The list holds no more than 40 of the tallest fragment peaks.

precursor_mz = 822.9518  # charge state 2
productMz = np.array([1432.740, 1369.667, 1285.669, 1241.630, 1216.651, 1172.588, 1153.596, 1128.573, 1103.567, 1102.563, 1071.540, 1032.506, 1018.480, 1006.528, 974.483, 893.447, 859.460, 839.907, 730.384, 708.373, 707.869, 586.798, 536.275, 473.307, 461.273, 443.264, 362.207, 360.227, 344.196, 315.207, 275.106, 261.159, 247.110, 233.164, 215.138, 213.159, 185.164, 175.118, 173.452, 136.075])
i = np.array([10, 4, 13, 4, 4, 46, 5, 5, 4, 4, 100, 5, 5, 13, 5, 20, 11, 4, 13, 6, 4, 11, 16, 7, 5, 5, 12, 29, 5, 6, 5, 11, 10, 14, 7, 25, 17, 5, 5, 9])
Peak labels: y1 (175.118), y7 (859.460), y8 (974.483), y9 (1071.540), y9^2+ (536.275), y10 (1172.588), y10^2+ (586.798), y11 (1285.669), y12 (1432.740), b2 (213.159), b3 (360.227), b4 (473.307), y12-H2O^2+ (707.869), a2 (185.164), internal IT (215.138), internal IF-CO (233.164), internal IF (261.159), internal FIT-H2O (344.196), internal FIT (362.207), y12-H2O^2+ isotope (708.373)
Proposed peptide: VIFITPDNNLETLR [0.99]
Chemical formula: C74H121N19O23
Calculated monoisotopic mass: 1643.8883 Da
Precursor error: +0.5 ppm
Intensity explained: 73%
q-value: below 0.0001
Protein match: Methenyltetrahydrofolate synthetase (WMQ36_18185, A0ABV1D932)
Position in protein: 58-71
Precursor neutral mass: 1643.889 Da

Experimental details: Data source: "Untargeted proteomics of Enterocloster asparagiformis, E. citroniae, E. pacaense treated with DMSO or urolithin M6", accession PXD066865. Experimental condition: material: cell lysate; treatment: vehicle (DMSO); time: 4 h. Enzyme: trypsin. MS instrument: Orbitrap Fusion.